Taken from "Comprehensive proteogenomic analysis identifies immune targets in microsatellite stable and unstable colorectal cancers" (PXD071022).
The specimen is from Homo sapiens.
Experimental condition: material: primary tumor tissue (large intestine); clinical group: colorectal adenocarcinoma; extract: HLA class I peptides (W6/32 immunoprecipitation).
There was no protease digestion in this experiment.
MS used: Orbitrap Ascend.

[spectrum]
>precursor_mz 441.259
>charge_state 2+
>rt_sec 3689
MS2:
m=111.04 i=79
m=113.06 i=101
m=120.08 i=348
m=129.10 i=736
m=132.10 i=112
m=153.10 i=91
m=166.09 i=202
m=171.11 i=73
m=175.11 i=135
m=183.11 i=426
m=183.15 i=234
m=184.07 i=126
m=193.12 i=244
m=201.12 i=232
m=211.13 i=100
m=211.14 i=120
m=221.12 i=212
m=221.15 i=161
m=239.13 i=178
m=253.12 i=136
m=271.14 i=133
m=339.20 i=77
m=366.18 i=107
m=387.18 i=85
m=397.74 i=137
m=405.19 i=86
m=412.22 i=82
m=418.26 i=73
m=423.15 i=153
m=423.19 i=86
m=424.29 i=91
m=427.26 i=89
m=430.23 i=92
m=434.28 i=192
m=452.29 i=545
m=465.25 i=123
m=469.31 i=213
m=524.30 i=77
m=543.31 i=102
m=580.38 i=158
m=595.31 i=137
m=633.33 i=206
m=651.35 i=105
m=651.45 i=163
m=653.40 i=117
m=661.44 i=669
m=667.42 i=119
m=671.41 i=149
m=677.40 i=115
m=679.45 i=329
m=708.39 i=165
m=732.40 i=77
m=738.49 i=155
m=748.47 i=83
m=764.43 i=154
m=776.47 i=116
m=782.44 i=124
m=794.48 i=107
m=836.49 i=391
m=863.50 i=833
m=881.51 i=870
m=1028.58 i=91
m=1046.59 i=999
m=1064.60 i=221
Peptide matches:
1) VEHVVSVL: 0.90
Modified residues: none | Calculated monoisotopic mass: 880.5018 Da | Explained intensity: 17% | Stretches of unproven order: V5-S6
Fragment ions: 132.10 -> y1, 653.40 -> y6, 782.44 -> y7, 366.18 -> b3, 465.25 -> b4, 651.35 -> b6, 764.43 -> y7-H2O, 633.33 -> b6-H2O, 732.40 -> b7-H2O, 201.12 -> a2, 881.51 -> precursor